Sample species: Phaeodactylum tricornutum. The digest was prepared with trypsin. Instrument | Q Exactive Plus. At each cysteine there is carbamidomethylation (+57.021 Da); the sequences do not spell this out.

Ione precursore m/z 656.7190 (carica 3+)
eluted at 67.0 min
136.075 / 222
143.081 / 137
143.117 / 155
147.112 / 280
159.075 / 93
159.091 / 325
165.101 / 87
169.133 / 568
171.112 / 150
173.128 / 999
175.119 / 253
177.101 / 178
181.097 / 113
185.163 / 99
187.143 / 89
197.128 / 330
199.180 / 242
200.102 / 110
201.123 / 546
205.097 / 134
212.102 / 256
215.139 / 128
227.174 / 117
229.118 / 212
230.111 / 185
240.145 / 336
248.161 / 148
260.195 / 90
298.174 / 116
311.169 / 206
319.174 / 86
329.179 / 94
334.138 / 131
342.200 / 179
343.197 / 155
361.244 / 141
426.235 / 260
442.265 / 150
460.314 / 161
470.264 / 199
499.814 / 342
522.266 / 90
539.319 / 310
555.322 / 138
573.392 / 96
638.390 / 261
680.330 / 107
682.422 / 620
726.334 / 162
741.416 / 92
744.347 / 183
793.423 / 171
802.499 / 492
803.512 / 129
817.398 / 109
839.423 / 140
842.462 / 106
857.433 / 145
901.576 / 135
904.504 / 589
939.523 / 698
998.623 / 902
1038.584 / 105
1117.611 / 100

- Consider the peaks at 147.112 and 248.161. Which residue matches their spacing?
  The gap comes to 101.049. The residue that fits is threonine (T), residue mass 101.048.

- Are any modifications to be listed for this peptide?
  No, none to report.

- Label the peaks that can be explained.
  y1 147.112
a2 173.128
b2 201.123
y2 248.161
int. PVT 298.174
int. VTQ-H2O 311.169
int. VTQ 329.179
int. TQI 343.197
y3 361.244
int. PVTQ 426.235
int. VTQI 442.265
y4 460.314
y9^2+ 499.814
int. PVTQI 539.319
y5 573.392
int. PVTQIV 638.390
b8-H2O 726.334
b8 744.347
y7 802.499
b9-H2O 839.423
b9 857.433
y8 901.576
y9 998.623

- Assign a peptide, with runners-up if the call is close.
  SLATQGEGIIPVTQIVLTK (confident)

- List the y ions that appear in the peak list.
  y1, y2, y3, y4, y5, y7, y8 and y9.

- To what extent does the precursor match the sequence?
  By calculation the m/z is 656.7174, which means an error of +2.5 ppm.

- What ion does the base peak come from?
  The peak at m/z 173.128 is the ion a2, which here means the first 2 residues (SL), charge 1+, minus CO.

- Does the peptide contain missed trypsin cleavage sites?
  None.